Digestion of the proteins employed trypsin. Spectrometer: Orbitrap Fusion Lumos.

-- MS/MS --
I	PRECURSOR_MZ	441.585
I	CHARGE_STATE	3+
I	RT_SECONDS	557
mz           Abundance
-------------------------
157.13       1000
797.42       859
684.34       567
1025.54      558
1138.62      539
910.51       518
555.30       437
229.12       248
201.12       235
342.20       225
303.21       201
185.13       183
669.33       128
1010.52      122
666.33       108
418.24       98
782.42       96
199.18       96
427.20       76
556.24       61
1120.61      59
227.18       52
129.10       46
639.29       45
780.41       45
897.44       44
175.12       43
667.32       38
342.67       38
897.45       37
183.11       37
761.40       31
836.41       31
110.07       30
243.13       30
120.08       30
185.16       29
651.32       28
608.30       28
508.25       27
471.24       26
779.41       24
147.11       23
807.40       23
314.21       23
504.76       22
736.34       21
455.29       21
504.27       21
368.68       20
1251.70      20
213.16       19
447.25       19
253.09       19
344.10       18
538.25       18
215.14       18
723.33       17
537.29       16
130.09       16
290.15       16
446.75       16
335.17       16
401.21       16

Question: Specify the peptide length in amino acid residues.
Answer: Its length is 11 residues.

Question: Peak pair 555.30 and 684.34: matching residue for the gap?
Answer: Here the gap is 129.04, a match for glutamate (E) with its residue mass of 129.04.

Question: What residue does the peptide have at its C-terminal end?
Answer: That is lysine (K).

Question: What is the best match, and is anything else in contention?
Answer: AILDILEHDRK (99%)

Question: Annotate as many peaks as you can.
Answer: {"imm(H)": 110.07, "y_1-H2O": 129.10, "y_1-NH3": 130.09, "y_1": 147.11, "a_2": 157.13, "b_2": 185.13, "int(IL-CO)": 199.18, "int(LD-CO)": 201.12, "int(LE-CO)": 215.14, "int(IL)": 227.18, "int(LD)": 229.12, "int(LE)": 243.13, "int(HD)": 253.09, "y_2": 303.21, "int(ILD)": 342.20, "y_5++": 342.67, "y_3-NH3": 401.21, "y_3": 418.24, "y_7-H2O++": 446.75, "int(ILDI)": 455.29, "int(DILE)": 471.24, "y_8-H2O++": 504.27, "y_8-NH3++": 504.76, "y_4-H2O": 537.29, "y_4": 555.30, "y_5-H2O": 666.33, "y_5-NH3": 667.32, "y_5": 684.34, "y_6-H2O": 779.41, "y_6": 797.42, "y_7": 910.51, "y_8": 1025.54, "y_9-H2O": 1120.61, "y_9": 1138.62, "y_10": 1251.70}

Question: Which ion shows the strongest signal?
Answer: m/z 157.13 represents a_2, namely the first 2 residues (AI), charge 1+, minus CO.

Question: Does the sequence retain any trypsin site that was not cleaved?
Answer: 1 missed: after R10.

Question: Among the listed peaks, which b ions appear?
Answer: b2.

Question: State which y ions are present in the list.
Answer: y1, y2, y3, y4, y5, y6, y7, y8, y9 and y10.